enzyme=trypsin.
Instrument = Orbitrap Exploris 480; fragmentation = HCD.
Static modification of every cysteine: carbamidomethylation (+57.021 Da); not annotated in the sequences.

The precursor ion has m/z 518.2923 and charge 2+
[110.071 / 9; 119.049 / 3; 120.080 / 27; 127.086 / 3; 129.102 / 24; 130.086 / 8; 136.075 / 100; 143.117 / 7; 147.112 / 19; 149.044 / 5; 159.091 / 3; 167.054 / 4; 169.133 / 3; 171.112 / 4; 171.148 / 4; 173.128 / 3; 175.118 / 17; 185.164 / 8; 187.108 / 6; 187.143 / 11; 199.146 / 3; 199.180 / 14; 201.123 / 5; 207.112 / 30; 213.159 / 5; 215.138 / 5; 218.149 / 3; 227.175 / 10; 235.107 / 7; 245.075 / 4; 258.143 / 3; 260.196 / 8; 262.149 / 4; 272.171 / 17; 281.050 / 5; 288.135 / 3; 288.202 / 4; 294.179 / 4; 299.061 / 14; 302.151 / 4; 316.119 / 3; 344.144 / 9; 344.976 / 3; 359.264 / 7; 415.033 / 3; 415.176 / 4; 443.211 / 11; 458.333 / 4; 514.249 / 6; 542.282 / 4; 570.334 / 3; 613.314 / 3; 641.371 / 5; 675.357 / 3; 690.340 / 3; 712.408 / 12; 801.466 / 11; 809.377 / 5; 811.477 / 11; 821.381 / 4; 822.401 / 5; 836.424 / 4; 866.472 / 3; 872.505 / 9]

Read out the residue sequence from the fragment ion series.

Given a precursor m/z of 518.2923 and a charge of 2+, the neutral mass equals 1034.570 Da.

y ions: C-terminus first, starting mass water plus a proton (19.018):
y1 147.112: +128.094 = K
y2 260.196: +113.084 = L/I
y3 359.264: +99.068 = V
y4 458.333: +99.069 = V
y(n) 801.466: +343.133 = an unread stretch
y(n) 872.505: +71.039 = A
Subtracting the last y ion from MH+: 163.07 = Y

From these steps alone: YA<gap 343.133>VVLK. L is written for L/I.

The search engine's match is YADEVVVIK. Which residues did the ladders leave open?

The gap of 343.133 is DEV, calculated 343.138.
Its calculated mass is 1034.565 Da, and the precursor gives 1034.570.

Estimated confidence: very strong
Annotation: y1 147.112, y2 260.196, y3 359.264, y4 458.333, y7 801.466, y8 872.505, b2 235.107, y1-18 129.102, y1-17 130.086, a2 207.112, int DEV 344.144, int DEVV 443.211, immonium Y 136.075